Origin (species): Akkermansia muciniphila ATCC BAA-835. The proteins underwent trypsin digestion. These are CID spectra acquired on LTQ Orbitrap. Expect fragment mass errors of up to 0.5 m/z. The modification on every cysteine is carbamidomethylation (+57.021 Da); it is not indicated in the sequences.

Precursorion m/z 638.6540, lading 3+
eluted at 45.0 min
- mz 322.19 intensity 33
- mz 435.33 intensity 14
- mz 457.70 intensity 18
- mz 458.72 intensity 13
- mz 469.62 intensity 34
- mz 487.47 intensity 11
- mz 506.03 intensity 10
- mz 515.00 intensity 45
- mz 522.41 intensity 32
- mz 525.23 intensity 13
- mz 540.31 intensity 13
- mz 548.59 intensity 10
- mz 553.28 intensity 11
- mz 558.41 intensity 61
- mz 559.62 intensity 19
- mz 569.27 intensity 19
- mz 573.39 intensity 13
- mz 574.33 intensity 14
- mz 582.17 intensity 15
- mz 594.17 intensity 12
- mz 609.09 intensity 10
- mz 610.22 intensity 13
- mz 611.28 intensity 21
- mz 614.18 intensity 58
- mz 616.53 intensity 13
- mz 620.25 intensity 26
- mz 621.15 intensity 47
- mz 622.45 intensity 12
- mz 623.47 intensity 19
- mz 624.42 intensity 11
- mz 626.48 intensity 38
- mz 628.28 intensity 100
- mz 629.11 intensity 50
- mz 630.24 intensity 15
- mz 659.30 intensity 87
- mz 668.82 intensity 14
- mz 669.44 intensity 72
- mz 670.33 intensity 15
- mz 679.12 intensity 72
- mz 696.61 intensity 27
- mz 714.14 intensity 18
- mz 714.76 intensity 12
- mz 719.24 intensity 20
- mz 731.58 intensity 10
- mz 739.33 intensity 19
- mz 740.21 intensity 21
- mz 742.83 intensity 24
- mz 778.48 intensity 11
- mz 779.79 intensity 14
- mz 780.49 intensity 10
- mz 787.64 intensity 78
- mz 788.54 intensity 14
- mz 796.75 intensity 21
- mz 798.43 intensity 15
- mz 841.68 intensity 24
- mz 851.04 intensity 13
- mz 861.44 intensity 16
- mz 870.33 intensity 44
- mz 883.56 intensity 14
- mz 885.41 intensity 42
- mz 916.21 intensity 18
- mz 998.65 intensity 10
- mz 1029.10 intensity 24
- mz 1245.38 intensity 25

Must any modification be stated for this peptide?
Negative.

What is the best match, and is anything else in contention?
ITGSQATPCISEFSLFR
How sure: 99%

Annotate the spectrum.
322.19	y2
435.33	y3
515.00	b10++
522.41	y4
540.31	b6-H2O
558.41	b6
614.18	b12-H2O++
623.47	b12++
628.28	y10++
659.30	b7
669.44	y5
670.33	y5 isotope
679.12	y11++
714.76	y12++
740.21	b14++
778.48	y13++
780.49	y6-H2O
796.75	b15++
798.43	y6
861.44	b16-H2O++
870.33	b16++
885.41	y7
916.21	b9
998.65	y8
1245.38	b12

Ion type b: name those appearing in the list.
b6, b7, b9, b10, b12, b14, b15 and b16.

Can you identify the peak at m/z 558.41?
m/z 558.41 = b6; the first 6 residues (ITGSQA), charge 1+.

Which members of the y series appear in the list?
y2, y3, y4, y5, y6, y7, y8, y10, y11, y12 and y13.

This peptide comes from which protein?
alpha-L-fucosidase (Amuc_0392, B2UNB9), residues 480 to 496.